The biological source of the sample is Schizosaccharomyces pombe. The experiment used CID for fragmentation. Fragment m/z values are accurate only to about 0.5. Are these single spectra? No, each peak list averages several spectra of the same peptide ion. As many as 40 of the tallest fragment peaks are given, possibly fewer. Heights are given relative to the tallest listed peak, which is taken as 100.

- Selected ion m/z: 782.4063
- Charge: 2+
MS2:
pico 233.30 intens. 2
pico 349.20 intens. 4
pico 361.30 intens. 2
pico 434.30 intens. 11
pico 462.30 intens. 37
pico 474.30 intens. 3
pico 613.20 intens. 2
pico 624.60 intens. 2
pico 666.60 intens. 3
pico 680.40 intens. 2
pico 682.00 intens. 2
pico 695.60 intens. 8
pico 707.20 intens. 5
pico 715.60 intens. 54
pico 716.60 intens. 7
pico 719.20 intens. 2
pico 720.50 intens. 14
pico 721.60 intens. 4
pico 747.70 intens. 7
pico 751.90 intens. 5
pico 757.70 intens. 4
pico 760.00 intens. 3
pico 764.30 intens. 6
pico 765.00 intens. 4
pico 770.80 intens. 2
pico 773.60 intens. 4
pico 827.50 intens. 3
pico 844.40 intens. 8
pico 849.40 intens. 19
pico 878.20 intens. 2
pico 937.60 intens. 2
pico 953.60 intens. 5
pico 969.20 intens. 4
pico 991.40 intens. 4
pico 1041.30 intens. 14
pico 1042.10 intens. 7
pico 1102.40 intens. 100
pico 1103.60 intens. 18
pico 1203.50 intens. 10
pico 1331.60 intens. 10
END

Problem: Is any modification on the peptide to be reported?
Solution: No.

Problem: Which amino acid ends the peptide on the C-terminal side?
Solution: Aspartate (D)

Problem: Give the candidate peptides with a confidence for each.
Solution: FSNIPGVEFVIGAVD 99%

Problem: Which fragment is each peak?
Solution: 233.30 y2; 349.20 b3; 361.30 y4; 434.30 a4; 462.30 b4; 474.30 y5; 715.60 b7; 716.60 b7 iso1; 720.50 y7; 721.60 y7 iso1; 773.60 prec-H2O 2+; 827.50 b8-NH3; 844.40 b8; 849.40 y8; 991.40 b9; 1102.40 y11; 1103.60 y11 iso1; 1203.50 b11; 1331.60 b13